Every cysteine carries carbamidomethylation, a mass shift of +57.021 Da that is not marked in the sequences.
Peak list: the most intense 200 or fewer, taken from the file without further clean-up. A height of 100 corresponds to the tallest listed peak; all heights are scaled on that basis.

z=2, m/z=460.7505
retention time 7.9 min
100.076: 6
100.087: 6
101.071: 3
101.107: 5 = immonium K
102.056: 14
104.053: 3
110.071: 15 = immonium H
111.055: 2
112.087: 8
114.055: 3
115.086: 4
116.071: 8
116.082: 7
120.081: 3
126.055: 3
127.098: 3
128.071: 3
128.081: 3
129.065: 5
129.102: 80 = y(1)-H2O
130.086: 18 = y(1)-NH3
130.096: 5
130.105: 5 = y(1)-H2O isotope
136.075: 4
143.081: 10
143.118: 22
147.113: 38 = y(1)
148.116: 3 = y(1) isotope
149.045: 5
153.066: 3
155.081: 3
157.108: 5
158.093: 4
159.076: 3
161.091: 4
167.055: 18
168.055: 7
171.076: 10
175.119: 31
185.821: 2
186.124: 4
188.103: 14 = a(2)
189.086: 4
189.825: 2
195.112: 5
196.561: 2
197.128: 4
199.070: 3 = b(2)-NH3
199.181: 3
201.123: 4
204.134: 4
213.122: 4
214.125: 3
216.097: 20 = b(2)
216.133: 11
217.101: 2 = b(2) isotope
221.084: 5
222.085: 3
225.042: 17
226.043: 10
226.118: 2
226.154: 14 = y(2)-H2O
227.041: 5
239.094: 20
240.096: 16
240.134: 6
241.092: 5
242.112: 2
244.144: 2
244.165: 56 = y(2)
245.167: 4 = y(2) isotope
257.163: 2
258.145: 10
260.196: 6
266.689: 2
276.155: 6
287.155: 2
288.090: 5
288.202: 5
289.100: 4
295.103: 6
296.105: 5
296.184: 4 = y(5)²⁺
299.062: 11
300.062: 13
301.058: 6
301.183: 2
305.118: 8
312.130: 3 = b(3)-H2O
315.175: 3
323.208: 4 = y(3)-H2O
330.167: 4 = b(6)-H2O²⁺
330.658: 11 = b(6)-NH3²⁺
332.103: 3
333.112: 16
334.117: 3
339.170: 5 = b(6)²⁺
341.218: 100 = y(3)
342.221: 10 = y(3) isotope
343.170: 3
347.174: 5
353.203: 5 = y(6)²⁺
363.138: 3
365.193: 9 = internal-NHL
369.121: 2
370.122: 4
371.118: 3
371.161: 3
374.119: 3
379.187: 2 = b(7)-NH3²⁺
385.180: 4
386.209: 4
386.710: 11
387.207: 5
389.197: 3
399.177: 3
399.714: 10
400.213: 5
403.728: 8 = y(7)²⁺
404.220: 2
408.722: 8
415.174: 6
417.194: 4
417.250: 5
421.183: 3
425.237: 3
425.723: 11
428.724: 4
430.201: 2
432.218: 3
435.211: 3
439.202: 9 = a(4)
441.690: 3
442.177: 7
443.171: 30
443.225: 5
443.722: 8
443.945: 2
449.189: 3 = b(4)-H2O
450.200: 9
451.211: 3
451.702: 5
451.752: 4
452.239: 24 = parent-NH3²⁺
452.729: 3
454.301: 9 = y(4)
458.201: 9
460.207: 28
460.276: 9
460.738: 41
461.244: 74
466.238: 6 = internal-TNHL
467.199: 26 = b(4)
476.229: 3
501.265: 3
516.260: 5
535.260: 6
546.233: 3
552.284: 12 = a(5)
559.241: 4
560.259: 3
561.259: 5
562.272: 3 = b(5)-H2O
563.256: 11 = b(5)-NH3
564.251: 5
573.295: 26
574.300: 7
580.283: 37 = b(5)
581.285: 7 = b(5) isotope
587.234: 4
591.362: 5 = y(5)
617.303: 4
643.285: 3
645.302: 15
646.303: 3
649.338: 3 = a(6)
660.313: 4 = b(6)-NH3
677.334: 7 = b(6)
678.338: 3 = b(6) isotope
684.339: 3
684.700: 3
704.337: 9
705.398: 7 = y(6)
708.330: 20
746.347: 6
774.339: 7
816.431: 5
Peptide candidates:
- NTNHLPPK, 0.99
PTMs: none | Molecular formula: C40H65N13O12 | Monoisotopic mass: 919.4876 Da | Mass error: -1.2 ppm | Cleavages seen: 7 of 7 | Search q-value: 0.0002 | Residues whose order the peaks leave open: none

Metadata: Species: Marchantia polymorpha. Conditions of this sample: run type: fraction series; material: thallus with rhizoids; pooled conditions: Tak-1, Tak-2, Mpfer-1, Mpmri-1; extract: strong cation exchange fractionation; fraction: SCX fraction 8. Proteins were subjected to digestion with trypsin. Precursors were fragmented using HCD; instrument: Q Exactive Plus.